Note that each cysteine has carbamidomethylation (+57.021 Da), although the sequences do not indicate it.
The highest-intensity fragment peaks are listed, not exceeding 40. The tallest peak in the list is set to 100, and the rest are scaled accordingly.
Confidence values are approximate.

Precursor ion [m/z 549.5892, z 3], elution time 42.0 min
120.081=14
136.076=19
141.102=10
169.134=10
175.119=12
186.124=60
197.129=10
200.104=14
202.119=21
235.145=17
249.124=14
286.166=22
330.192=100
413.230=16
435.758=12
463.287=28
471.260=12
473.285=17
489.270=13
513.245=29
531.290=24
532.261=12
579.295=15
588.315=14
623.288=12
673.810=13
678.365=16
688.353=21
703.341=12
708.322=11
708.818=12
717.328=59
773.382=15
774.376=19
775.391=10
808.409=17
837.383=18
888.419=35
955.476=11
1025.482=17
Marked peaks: {"y1 +R": 175.119, "y4 +ALN": 473.285, "y5 +D": 588.315, "y6 +D": 703.341, "y7 +A": 774.376, "y8 +N": 888.419, "y9 +H": 1025.482, "y9^2": 513.245, "y11^2 +GY": 623.288, "y12^2 +T": 673.810, "y13^2 +S": 717.328, "y13-18^2": 708.322, "y13-17^2": 708.818, "a2": 186.124, "imm. Y": 136.076}
Rank 1: NVSTGYHNADDALNR - near certain
Modified residues: none
Explained intensity: 42%
Bond coverage: 10 of 14
Source protein: Probable long-chain-fatty-acid--AMP ligase FadD30 (fadD30, P9WQ57)
Location: 412-426
Organism: Mycobacterium tuberculosis
Residues whose order the peaks leave open: N1-V2, G5-Y6, A12-N14

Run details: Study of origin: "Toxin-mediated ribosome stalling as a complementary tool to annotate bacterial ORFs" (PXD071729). The sample was obtained from Mycobacterium tuberculosis H37Rv. Enzyme used for proteolysis: trypsin. Acquisition was done on Orbitrap Eclipse.